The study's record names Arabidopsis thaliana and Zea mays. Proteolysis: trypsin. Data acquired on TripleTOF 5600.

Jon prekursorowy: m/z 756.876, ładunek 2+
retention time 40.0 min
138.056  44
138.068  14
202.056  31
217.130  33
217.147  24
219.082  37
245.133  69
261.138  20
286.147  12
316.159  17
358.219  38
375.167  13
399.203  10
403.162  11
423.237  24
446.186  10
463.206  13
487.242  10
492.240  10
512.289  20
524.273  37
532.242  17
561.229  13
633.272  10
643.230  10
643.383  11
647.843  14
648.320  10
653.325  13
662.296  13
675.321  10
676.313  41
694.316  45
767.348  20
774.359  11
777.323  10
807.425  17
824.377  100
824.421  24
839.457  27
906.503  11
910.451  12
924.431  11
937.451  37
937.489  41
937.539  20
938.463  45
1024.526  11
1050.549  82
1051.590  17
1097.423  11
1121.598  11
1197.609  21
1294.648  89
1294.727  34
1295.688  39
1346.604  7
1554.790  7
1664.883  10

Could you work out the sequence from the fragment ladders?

Precursor (2+) at m/z 756.876: neutral mass 1511.737 Da.

y-ion series, C-terminus onward, starting at 19.018 (water plus a proton):
y 423.237: +404.219 = a stretch of undetermined residues
y 524.273: +101.036 = T
y 653.325: +129.052 = E
y 767.348: +114.023 = N
y 824.377: +57.029 = G
y 937.451: +113.074 = L/I
y 1050.549: +113.098 = L/I
y 1197.609: +147.060 = F
y 1294.648: +97.039 = P
From the end of the y ladder to the whole peptide (MH+): 218.10 = possibly A + F (order not shown)

Stepping through the b ions from the N-terminus, beginning from a proton (1.007):
b2 219.082: +218.075 = possibly A + M(+15.99), or M + S (order not shown)
b4 463.206: +244.124 = possibly F + P, or L/I + M (order not shown)

So far the sequence reads <gap 218.075>PFLLGNET<gap 404.219>, with masses in place of the unread parts. Any L could be I.

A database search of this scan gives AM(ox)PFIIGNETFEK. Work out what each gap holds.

218.075: AM(ox), 218.073 by calculation
404.219: FEK, 404.206 by calculation
The whole peptide comes to 1511.733 Da, against 1511.737 measured.

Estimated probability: 99%
Explained peaks: y(7) at 824.377 | y(11) at 1294.648 | y(9) at 1050.549 | internal PFI at 358.219 | y(4) at 524.273 | b(2) at 219.082 | y(8) at 937.451 | y(3) at 423.237 | y(10) at 1197.609 | b(5)-64 at 512.289 | y(6) at 767.348 | y(11)^2+ at 647.843 | y(5) at 653.325 | y(6)-18^2+ at 375.167 | b(4) at 463.206 | b(4)-64 at 399.203